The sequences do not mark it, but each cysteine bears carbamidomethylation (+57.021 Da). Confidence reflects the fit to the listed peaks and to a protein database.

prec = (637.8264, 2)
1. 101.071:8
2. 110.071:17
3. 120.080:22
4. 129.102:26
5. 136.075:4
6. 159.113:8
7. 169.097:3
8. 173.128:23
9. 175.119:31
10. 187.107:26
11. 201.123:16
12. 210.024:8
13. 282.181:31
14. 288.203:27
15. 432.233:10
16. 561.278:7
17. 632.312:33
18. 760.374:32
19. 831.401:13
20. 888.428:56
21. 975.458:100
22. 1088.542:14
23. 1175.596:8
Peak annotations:
y(1) 175.119
y(3) 432.233
y(4) 561.278
y(5) 632.312
y(6) 760.374
y(7) 831.401
y(8) 888.428
y(9) 975.458
y(10) 1088.542
b(2) 187.107
b(2)-H2O 169.097
b(3)-H2O 282.181
a(2) 159.113
internal SL-CO 173.128
internal SL 201.123
imm Q 101.071
What it could be:
1. VSLSGAQAEAWR (prob. 0.99)
Precursor error: -2.5 ppm
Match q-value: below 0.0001
Protein match: DUF4892 domain-containing protein (PP_4163, Q88FD5)

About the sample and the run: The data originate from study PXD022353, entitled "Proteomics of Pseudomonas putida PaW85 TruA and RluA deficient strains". Sample: Pseudomonas putida KT2440. Sample conditions: strain: PaW85 (KT2440 isogenic); material: whole cells; genotype: rluA deletion; medium: M9 glucose + casamino acids; time: mid-log phase. The protease here was trypsin. The measurements were made on LTQ Orbitrap XL.